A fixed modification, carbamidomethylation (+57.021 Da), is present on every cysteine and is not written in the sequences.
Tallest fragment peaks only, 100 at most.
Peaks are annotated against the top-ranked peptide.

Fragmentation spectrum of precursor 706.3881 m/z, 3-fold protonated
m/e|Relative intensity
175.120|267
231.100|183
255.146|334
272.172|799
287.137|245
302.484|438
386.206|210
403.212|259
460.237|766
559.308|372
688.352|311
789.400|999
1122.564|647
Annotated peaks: 175.120 (y1), 231.100 (internal TE), 255.146 (y2-NH3), 272.172 (y2), 287.137 (internal SQA), 386.206 (b4), 403.212 (y3), 460.237 (y4), 559.308 (y5), 688.352 (y6), 789.400 (y7), 1122.564 (y10)
Proposed peptide: VSQAIALAAAVGYLTEVGMPR
Est. probability: 0.90
Calculated monoisotopic mass: 2116.1351 Da
Precursor mass error: +3.5 ppm
Intensity explained: 92%
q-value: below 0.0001
Neutral mass: 2116.142 Da

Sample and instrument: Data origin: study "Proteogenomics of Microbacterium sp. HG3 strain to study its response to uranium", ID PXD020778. The sample was prepared from Microbacterium sp. Experimental condition: strain: HG3. For digestion, trypsin was used. Note that the instrument was Q Exactive HF.